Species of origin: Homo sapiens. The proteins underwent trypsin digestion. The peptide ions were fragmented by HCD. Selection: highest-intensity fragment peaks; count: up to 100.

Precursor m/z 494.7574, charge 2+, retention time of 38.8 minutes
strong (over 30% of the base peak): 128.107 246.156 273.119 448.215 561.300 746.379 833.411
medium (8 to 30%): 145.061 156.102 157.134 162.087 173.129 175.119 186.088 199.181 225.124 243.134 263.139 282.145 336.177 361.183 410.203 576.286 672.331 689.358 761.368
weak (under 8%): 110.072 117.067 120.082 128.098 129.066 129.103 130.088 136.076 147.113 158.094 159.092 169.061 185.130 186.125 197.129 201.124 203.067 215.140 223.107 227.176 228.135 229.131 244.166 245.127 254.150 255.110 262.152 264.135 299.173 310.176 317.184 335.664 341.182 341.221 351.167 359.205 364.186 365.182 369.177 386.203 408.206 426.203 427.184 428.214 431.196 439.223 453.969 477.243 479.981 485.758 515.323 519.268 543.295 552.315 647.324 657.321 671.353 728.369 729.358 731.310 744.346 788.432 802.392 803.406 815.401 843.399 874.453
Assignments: 175.119 = y1 +R; 246.156 = y2 +A; 361.183 = y3 +D; 448.215 = y4 +S; 561.300 = y5 +L; 689.358 = y6 +Q; 746.379 = y7 +G; 833.411 = y8 +S; 156.102 = b1 +(ac)-L; 243.134 = b2 +S; 428.214 = b4 +GQ; 158.094 = y1-17; 229.131 = y2-17; 543.295 = y5-18; 671.353 = y6-18; 672.331 = y6-17; 336.177 = y6-18^2+; 728.369 = y7-18; 729.358 = y7-17; 365.182 = y7-17^2+; 815.401 = y8-18; 408.206 = y8-18^2+; 225.124 = b2-18; 282.145 = b3-18; 410.203 = b4-18; 128.107 = a1; 215.140 = a2; 117.067 = internal SG-28; 145.061 = internal SG; 173.129 = internal LS-28; 186.088 = internal GQ; 201.124 = internal LS; 203.067 = internal SD; 255.110 = internal SGQ-18; 273.119 = internal SGQ; 299.173 = internal GQL; 386.203 = internal SGQL
Candidate sequences:
- (ac)-LSGQLSDAR: 0.99
Chemical formula: C40H69N13O16; Monoisotopic mass: 987.4985 Da; Error: +1.7 ppm; Explained intensity: 76%; Bond coverage: 8 of 8